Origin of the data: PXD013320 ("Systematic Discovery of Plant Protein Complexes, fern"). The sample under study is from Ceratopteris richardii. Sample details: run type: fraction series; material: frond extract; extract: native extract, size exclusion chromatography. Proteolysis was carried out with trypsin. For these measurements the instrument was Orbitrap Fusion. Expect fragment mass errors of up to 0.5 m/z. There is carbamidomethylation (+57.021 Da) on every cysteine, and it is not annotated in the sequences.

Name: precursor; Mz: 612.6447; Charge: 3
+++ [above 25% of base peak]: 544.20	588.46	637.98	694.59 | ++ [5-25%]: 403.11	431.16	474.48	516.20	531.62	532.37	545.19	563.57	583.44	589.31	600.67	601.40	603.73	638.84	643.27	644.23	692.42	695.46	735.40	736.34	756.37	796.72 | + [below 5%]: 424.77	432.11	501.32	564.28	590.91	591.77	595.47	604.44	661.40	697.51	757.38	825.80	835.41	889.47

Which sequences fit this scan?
{"EDGFIVLDVRPEGDFK": "firm"}

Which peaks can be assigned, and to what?
431.16 b4-H2O | 432.11 b4-H2O 13C | 474.48 y8++ | 531.62 y9++ or y14+++ | 544.20 b5-H2O | 545.19 b5-H2O 13C | 588.46 y10++ | 595.47 y5 | 637.98 y11++ | 643.27 b6-H2O | 644.23 b6-H2O 13C | 661.40 b6 | 692.42 y6 | 694.59 y12++ | 756.37 b7-H2O | 796.72 y14++ | 889.47 b8

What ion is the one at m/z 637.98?
m/z 637.98 is assigned as y11++, that is, the last 11 residues (VLDVRPEGDFK), charge 2+.

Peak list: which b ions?
b6 and b8.

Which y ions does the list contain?
y5, y6, y8, y10, y11, y12 and y14.

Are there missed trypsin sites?
It has none.